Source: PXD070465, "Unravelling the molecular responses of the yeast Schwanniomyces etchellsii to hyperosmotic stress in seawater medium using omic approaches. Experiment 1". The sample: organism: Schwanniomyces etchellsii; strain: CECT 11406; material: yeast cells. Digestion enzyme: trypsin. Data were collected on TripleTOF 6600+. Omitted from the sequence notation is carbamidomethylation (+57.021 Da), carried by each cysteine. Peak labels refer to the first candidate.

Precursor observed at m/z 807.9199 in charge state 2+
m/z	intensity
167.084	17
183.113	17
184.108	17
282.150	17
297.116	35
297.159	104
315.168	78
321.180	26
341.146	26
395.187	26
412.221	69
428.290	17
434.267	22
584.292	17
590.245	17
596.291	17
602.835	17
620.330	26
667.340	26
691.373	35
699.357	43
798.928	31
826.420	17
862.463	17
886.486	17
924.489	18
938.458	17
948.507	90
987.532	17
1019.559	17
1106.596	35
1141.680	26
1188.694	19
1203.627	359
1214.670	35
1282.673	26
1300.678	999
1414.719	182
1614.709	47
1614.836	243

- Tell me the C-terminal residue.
  Lysine (K)

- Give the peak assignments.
  y_3 +SSK at 321.180, y_4 +L at 434.267, y_6 +GE at 620.330, y_7 +A at 691.373, y_10 +SAV at 948.507, y_11 +A at 1019.559, y_12 +S at 1106.596, y_13 +P at 1203.627, y_14 +P at 1300.678, y_15 +N at 1414.719, b_3 +VTN at 315.168, b_4 +P at 412.221, b_7 +PSA at 667.340, b_10 +SAV at 924.489, y_14-H2O at 1282.673, y_15-NH3^2+ at 699.357, b_2-H2O at 183.113, b_3-H2O at 297.159, b_4-NH3 at 395.187, p-H2O^2+ at 798.928, p at 1614.836

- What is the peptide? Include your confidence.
  VTNPPSASAVAGELSSK (prob. 0.99)

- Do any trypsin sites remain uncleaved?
  Count: 0.

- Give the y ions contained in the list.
  y3, y4, y6, y7, y10, y11, y12, y13, y14 and y15.